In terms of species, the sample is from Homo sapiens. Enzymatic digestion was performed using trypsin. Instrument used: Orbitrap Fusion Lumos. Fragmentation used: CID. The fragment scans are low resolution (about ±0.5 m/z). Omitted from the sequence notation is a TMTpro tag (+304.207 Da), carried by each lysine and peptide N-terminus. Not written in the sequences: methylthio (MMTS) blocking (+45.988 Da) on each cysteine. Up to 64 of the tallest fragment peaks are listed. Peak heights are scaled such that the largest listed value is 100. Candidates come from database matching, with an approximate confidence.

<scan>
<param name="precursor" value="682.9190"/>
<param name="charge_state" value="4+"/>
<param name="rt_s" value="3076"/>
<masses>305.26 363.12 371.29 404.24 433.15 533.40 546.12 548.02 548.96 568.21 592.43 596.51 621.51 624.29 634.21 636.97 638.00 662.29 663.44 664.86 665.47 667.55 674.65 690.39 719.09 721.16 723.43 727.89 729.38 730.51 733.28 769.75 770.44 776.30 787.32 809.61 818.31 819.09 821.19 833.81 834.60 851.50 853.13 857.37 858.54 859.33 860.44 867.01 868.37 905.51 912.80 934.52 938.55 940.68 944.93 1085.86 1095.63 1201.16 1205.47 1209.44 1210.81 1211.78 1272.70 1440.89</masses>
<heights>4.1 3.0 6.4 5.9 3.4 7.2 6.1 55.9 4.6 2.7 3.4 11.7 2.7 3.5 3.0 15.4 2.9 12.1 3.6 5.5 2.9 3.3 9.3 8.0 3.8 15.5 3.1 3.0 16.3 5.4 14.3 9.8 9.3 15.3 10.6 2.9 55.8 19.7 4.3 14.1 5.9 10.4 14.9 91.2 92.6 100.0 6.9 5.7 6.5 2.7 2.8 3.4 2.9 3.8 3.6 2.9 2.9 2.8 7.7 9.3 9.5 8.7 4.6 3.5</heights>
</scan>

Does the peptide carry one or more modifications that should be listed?
No, none.

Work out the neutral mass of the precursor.
In daltons, 2727.647, from (m/z − 1.00728) × 4.

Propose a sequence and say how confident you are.
VEEKPPPAPSIATKPVR
Confidence in the match: very strong
Could also be: none

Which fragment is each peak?
548.02 → b4++
818.31 → y13++
729.38 → b8++
721.16 → y11++
636.97 → y9++
662.29 → b3
596.51 → b5++
769.75 → y12++
533.40 → b2
371.29 → y3
404.24 → b1
1272.70 → y9
821.19 → b10++
663.44 → b3 iso1
1440.89 → y11

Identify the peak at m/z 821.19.
m/z 821.19 corresponds to b10++, i.e. the first 10 residues (VEEKPPPAPS), charge 2+.

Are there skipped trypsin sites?
No.

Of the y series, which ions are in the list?
y3, y9, y11, y12 and y13.